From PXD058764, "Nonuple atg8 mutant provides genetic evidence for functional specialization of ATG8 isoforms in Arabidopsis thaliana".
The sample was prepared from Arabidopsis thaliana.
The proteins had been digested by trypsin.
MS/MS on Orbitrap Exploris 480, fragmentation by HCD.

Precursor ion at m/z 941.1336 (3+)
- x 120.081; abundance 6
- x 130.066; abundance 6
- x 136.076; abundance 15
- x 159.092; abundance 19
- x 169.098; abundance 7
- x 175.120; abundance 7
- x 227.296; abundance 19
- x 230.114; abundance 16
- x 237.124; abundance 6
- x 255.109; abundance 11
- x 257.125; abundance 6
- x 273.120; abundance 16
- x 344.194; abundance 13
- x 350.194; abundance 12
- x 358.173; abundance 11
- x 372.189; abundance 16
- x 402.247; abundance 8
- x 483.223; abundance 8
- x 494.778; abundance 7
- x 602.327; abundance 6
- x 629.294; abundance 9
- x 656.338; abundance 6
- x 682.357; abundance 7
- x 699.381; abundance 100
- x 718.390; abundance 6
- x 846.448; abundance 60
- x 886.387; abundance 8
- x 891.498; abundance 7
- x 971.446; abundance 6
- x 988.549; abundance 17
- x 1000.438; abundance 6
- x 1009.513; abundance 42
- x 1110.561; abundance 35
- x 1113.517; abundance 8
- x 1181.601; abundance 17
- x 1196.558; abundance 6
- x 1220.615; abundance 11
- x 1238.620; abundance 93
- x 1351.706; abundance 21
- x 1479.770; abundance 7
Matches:
1. GTNVQEGEAGGITQQIGATYFPAENIR, 0.99
Modified residues: none
Elemental formula: C121H189N35O43
Calculated mass: 2820.3678 Da
Precursor error: +3.9 ppm
Explained intensity: 85%
Bond coverage: 17 of 26
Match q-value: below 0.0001
Measured neutral mass: 2820.379 Da
Order taken from the database: G1-N3, Q5-E6, G7-A9, T13-Q14, A23-E24, N25-I26
Peak identities:
mz,ion
120.081,imm. F
136.076,imm. Y
169.098,int(PA)
175.120,y1
230.114,int(TQ)
255.109,b3-H2O
257.125,int(QQ)
273.120,b3
344.194,a4
350.194,y6 2+
358.173,int(TQQ)
372.189,b4
402.247,y3
483.223,b5-NH3
602.327,y5
629.294,b6
682.357,y6-NH3
699.381,y6
846.448,y7
886.387,b9
1000.438,b11
1009.513,y8
1110.561,y9
1113.517,b12
1181.601,y10
1196.558,b13-H2O
1220.615,y11-H2O
1238.620,y11
1351.706,y12
1479.770,y13